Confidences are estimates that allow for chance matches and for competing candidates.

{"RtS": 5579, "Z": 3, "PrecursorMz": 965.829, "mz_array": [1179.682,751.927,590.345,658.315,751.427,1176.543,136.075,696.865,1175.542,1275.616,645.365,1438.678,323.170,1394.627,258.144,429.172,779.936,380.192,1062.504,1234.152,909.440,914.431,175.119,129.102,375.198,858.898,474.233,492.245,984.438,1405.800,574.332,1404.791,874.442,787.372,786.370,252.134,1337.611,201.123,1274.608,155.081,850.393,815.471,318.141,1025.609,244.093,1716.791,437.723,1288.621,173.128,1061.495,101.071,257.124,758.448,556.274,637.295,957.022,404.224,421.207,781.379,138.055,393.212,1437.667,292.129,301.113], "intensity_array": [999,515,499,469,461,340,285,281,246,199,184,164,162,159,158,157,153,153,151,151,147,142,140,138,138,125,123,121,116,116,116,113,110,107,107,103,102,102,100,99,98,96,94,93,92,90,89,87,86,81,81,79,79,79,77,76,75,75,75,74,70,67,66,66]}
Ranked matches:
#1 GDAGQPGEKGSPGAQGPPGAPGPLGIAGITGAR, probability 0.90
Elemental formula: C123H199N39O42
Organism: Homo sapiens
Order not fixed by the main ion series: G1-A3, P6-S11, P12-Q15, P18-A20, P21-G22, P23-L24, G28-I29, T30-A32
Peak annotations: 1179.682 y13; 751.927 y17²⁺ 13C; 590.345 y13²⁺; 751.427 y17²⁺; 645.365 y7; 323.170 internal-PPGA; 1394.627 b16; 258.144 internal-EK; 429.172 b5; 779.936 y18²⁺; 380.192 internal-QGPP; 1234.152 y28²⁺; 175.119 y1; 858.898 b20²⁺; 984.438 b11; 1405.800 y16 13C; 574.332 y6; 1404.791 y16; 252.134 internal-GPP; 1337.611 b15; 155.081 internal-PG; 850.393 b20-NH3²⁺; 815.471 y9; 1025.609 y11; 244.093 b3; 1716.791 b20; 101.071 Imm-Q; 257.124 internal-AGQ; 758.448 y8; 556.274 internal-PGEKGS; 404.224 y4; 301.113 b4

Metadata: Organism(s): Homo sapiens. Digestion protease: trypsin. Fragmented using HCD.